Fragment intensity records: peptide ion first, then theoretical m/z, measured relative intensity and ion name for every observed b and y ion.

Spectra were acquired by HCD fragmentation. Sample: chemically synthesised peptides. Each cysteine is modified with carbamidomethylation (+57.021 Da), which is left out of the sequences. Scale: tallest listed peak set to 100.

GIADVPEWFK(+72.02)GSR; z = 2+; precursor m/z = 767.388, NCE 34
1363.664 5% = y(11)
1292.627 6% = y(10)
1177.600 5% = y(9)
1078.532 100% = y(8)
981.479 6% = y(7)
852.436 15% = y(6)
666.357 6% = y(5)
539.769 11% = y(8)(2+)
519.289 2% = y(4)
456.245 4% = b(5)
357.177 9% = b(4)
319.172 3% = y(3)
242.150 6% = b(3)
175.119 13% = y(1)
171.113 13% = b(2)

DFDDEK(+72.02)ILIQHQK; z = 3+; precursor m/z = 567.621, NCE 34
1079.657 12% = y(8)
879.541 54% = y(7)
822.315 3% = b(6)
766.457 100% = y(6)
719.880 22% = y(11)(2+)
662.367 11% = y(10)(2+)
653.373 61% = y(5)
645.317 4% = b(10)(2+)
622.199 5% = b(5)
604.854 4% = y(9)(2+)
540.332 11% = y(8)(2+)
540.289 35% = y(4)
493.157 3% = b(4)
412.230 46% = y(3)
383.732 5% = y(6)(2+)
378.130 8% = b(3)
327.190 4% = y(5)(2+)
275.171 15% = y(2)
263.103 28% = b(2)
206.619 2% = y(3)(2+)
147.113 15% = y(1)

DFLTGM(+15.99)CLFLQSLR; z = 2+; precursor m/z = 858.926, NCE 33
876.530 27% = y(7)
763.446 55% = y(6)
616.378 44% = y(5)
503.294 31% = y(4)
376.187 16% = b(3)
375.235 27% = y(3)
288.203 16% = y(2)
263.103 66% = b(2)
175.119 100% = y(1)

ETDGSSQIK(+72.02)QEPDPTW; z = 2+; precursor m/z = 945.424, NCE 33
1018.469 7% = b(9)
818.353 14% = b(8)
744.328 9% = b(13)(2+)
744.320 9% = y(6)
705.269 15% = b(7)
615.277 61% = y(5)
518.225 11% = y(4)
403.198 100% = y(3)
403.146 6% = b(4)
306.145 37% = y(2)
205.097 18% = y(1)

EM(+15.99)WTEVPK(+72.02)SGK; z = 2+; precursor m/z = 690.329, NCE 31
1103.573 14% = y(9)
917.494 22% = y(8)
889.376 1% = b(7)
816.446 15% = y(7)
792.323 1% = b(6)
693.255 1% = b(5)
687.404 20% = y(6)
588.335 100% = y(5)
564.212 3% = b(4)
491.282 4% = y(4)
463.165 3% = b(3)
459.251 1% = y(8)(2+)
344.205 1% = y(6)(2+)
294.671 1% = y(5)(2+)
291.166 13% = y(3)
277.085 24% = b(2)
204.134 6% = y(2)
147.113 7% = y(1)

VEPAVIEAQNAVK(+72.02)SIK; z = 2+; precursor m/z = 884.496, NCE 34
1539.874 8% = y(14)
1442.821 11% = y(13)
1371.784 28% = y(12)
1272.716 100% = y(11)
1159.632 99% = y(10)
1030.589 55% = y(9)
959.552 26% = y(8)
831.493 23% = y(7)
770.441 12% = y(14)(2+)
717.451 14% = y(6)
646.413 17% = y(5)
609.361 7% = b(6)
547.345 49% = y(4)
496.277 19% = b(5)
397.208 25% = b(4)
347.229 28% = y(3)
326.171 15% = b(3)
229.118 29% = b(2)
147.113 19% = y(1)

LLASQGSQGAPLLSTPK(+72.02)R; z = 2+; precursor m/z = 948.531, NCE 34
1669.887 4% = y(16)
1598.850 8% = y(15)
1511.818 7% = y(14)
1383.759 50% = y(13)
1326.738 11% = y(12)
1239.706 19% = y(11)
1111.647 47% = y(10)
1054.625 14% = y(9)
983.588 100% = y(8)
842.437 5% = b(9)
773.452 12% = y(6)
660.367 31% = y(5)
573.336 12% = y(4)
570.325 3% = b(6)
472.288 24% = y(3)
385.245 3% = b(4)
298.213 7% = b(3)
227.175 26% = b(2)
175.119 22% = y(1)

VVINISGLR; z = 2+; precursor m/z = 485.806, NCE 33
871.536 12% = y(8)
772.468 100% = y(7)
659.383 72% = y(6)
545.341 25% = y(5)
432.257 33% = y(4)
426.271 2% = b(4)
345.224 10% = y(3)
312.228 2% = b(3)
288.203 1% = y(2)
199.144 38% = b(2)
175.119 17% = y(1)

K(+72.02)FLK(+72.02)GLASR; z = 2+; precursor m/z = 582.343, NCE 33
963.562 38% = y(8)
902.535 1% = b(7)
816.494 100% = y(7)
718.413 1% = b(5)
703.410 60% = y(6)
661.392 2% = b(4)
503.294 63% = y(5)
482.285 2% = y(8)(2+)
461.276 27% = b(3)
446.272 5% = y(4)
416.252 1% = b(6)(2+)
408.751 6% = y(7)(2+)
352.208 2% = y(6)(2+)
348.192 31% = b(2)
333.188 11% = y(3)
262.151 5% = y(2)
175.119 8% = y(1)

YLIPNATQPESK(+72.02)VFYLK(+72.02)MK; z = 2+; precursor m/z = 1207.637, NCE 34
1742.903 9% = y(13)
1641.856 5% = y(12)
1513.797 100% = y(11)
1513.790 100% = b(13)
1287.702 14% = y(9)
1013.022 11% = y(16)(2+)
1000.554 16% = y(7)
901.485 32% = y(6)
901.478 32% = b(8)
821.431 9% = y(12)(2+)
757.402 7% = y(11)(2+)
757.398 7% = b(13)(2+)
754.417 29% = y(5)
591.353 21% = y(4)
478.269 35% = y(3)
278.153 15% = y(2)
277.155 52% = b(2)
147.113 8% = y(1)

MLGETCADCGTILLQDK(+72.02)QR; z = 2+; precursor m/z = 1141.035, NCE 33
1243.700 57% = y(10)
1186.679 22% = y(9)
1085.631 37% = y(8)
972.547 100% = y(7)
859.463 80% = y(6)
746.379 57% = y(5)
618.321 33% = y(4)
532.244 5% = b(5)
503.294 47% = y(3)
431.196 7% = b(4)
303.178 8% = y(2)
302.153 14% = b(3)
245.132 25% = b(2)
175.119 27% = y(1)

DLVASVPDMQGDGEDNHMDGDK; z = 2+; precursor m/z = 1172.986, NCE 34
1760.649 31% = y(16)
1289.470 25% = y(12)
1117.422 43% = y(10)
931.357 17% = y(8)
880.828 15% = y(16)(2+)
816.331 31% = y(7)
702.288 14% = y(6)
565.229 11% = y(5)
486.256 16% = b(5)
434.188 10% = y(4)
399.224 30% = b(4)
328.187 64% = b(3)
319.161 15% = y(3)
229.118 100% = b(2)
147.113 9% = y(1)

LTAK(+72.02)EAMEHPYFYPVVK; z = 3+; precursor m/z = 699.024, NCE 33
1653.762 4% = b(13)
1609.772 4% = y(13)
1480.729 6% = y(12)
1409.692 11% = y(11)
1278.652 10% = y(10)
1149.609 21% = y(9)
1083.514 5% = b(9)
1012.550 100% = y(8)
991.490 17% = y(16)(2+)
940.966 40% = y(15)(2+)
915.497 17% = y(7)
905.448 45% = y(14)(2+)
805.390 52% = y(13)(2+)
752.434 18% = y(6)
745.853 7% = b(12)(2+)
740.868 33% = y(12)(2+)
705.350 9% = y(11)(2+)
639.830 3% = y(10)(2+)
605.366 16% = y(5)
575.308 9% = y(9)(2+)
542.261 7% = b(9)(2+)
506.779 13% = y(8)(2+)
486.292 2% = b(4)
442.302 63% = y(4)
345.250 3% = y(3)
286.176 3% = b(3)
246.181 44% = y(2)
215.139 44% = b(2)
173.128 23% = y(3)(2+)
147.113 47% = y(1)

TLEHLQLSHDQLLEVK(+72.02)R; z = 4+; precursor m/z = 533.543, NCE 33
1302.644 2% = b(11)
1174.585 4% = b(10)
1072.600 7% = y(8)
957.573 5% = y(7)
922.499 3% = b(8)
894.492 2% = y(14)(2+)
835.467 4% = b(7)
829.514 8% = y(6)
829.431 2% = b(14)(2+)
825.962 10% = y(13)(2+)
769.420 2% = y(12)(2+)
764.910 3% = b(13)(2+)
722.383 3% = b(6)
716.430 32% = y(5)
708.367 27% = b(12)(2+)
677.372 3% = y(16)(3+)
651.826 72% = b(11)(2+)
648.849 4% = y(10)(2+)
639.678 2% = y(15)(3+)
605.333 6% = y(9)(2+)
603.346 100% = y(4)
596.664 7% = y(14)(3+)
594.325 6% = b(5)
587.796 28% = b(10)(2+)
530.283 5% = b(9)(2+)
481.241 8% = b(4)
474.303 47% = y(3)
434.886 8% = b(11)(3+)
375.235 22% = y(2)
358.719 2% = y(5)(2+)
358.205 8% = y(8)(3+)
344.182 2% = b(3)
215.139 13% = b(2)
175.119 27% = y(1)